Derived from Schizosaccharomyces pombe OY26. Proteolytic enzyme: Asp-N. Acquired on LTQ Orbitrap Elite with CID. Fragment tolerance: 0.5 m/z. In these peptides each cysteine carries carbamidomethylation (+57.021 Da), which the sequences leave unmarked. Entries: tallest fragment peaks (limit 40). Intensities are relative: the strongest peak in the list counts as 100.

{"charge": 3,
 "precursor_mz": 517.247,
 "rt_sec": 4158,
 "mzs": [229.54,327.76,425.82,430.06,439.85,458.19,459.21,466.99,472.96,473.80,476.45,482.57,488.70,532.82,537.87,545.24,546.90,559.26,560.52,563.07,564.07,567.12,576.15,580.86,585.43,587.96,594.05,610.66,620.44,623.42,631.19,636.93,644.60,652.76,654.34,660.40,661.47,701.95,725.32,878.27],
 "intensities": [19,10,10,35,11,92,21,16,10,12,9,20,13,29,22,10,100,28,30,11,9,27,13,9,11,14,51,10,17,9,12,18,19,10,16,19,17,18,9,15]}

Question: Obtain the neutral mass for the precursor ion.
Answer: By the relation M = (m/z − 1.00728) × 3, M is 1548.719 Da.

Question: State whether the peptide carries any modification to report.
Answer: No, none.

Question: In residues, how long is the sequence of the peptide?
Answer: 13 residues long.

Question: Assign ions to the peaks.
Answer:
b7^2 439.85
y4 458.19
y4 13C 459.21
b9-H2O^2 537.87
b4 545.24
b9^2 546.90
y5 559.26
b12^2 701.95
b7 878.27

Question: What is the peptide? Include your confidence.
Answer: DEHYVYALTPGRE (secure, 99%)